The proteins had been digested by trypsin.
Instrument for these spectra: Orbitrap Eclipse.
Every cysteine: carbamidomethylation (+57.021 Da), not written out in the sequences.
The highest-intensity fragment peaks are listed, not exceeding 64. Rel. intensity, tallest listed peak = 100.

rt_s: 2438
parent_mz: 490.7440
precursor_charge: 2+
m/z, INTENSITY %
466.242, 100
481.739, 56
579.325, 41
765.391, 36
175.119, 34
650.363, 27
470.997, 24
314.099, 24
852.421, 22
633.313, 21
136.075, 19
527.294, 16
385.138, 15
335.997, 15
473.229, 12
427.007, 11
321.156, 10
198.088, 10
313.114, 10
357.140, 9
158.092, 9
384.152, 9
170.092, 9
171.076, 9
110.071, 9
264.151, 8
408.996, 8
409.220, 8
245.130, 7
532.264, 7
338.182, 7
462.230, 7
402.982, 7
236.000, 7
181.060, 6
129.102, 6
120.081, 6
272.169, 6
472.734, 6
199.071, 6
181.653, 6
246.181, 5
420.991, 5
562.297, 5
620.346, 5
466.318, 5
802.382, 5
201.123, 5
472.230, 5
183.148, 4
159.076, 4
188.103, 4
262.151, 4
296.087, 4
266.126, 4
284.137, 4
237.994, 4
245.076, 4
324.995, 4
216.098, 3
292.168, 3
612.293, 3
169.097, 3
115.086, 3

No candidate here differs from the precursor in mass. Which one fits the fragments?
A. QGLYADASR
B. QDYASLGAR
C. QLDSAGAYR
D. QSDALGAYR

D, QSDALGAYR. A count of matched b and y ions gives 4 for A, 2 for B, 5 for C and 9 for D.

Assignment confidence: almost certain, 99%
Peaks accounted for: y1 175.119, y2 338.182, y3 409.220, y4 466.242, y5 579.325, y6 650.363, y7 765.391, y8 852.421, b2 216.098, y1-NH3 158.092, y2-NH3 321.156, y5-NH3 562.297, b2-H2O 198.088, b2-NH3 199.071, b3-H2O 313.114, b3-NH3 314.099, b4-H2O 384.152, b4-NH3 385.138, a2 188.103, parent-H2O++ 481.739, imm(Y) 136.075
Likely also present: AGHAFQQVTGYHR/3 at m/z 491.25, with b3 266.126, y4 532.264, b6 612.293, y5 633.313